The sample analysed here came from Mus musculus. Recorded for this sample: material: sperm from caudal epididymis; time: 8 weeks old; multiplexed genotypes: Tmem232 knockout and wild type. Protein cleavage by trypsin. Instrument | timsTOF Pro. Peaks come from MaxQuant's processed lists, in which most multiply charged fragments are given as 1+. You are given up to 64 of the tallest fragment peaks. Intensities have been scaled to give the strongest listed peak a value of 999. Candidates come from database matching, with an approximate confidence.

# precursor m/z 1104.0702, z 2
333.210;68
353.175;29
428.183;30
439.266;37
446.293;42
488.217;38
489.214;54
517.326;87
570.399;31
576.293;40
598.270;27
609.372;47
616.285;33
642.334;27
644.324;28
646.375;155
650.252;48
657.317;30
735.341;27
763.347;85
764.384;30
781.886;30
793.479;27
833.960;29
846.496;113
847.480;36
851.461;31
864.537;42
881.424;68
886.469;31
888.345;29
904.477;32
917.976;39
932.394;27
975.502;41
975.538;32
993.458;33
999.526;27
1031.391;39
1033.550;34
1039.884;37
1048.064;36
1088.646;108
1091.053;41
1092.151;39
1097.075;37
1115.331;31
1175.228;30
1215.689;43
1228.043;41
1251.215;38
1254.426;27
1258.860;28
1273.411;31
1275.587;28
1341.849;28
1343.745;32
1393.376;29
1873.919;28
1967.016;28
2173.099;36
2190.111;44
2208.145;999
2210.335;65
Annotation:
y3 333.210
y4 446.293
b4 488.217
y5 517.326
b5-H2O 598.270
b5 616.285
y6 646.375
a6 735.341
b6 763.347
y8 846.496
y15-H2O++ 851.461
y16++ 917.976
y11 1215.689
y12 1343.745
Peptide: IQMDQFTQQLQSLEALVSK
Assignment confidence: confident
Modified residues: none
Theoretical neutral mass: 2206.1304 Da
Error: -2.0 ppm
Backbone bonds with an ion: 11 of 18
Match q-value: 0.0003
Protein match: Laminin subunit gamma-2 (Lamc2, Q61092)
Taxon: Mus musculus
Observed mass: 2206.126 Da
Order not shown by the fragments: I1-M3, Q9-Q11, S12-L13, V17-K19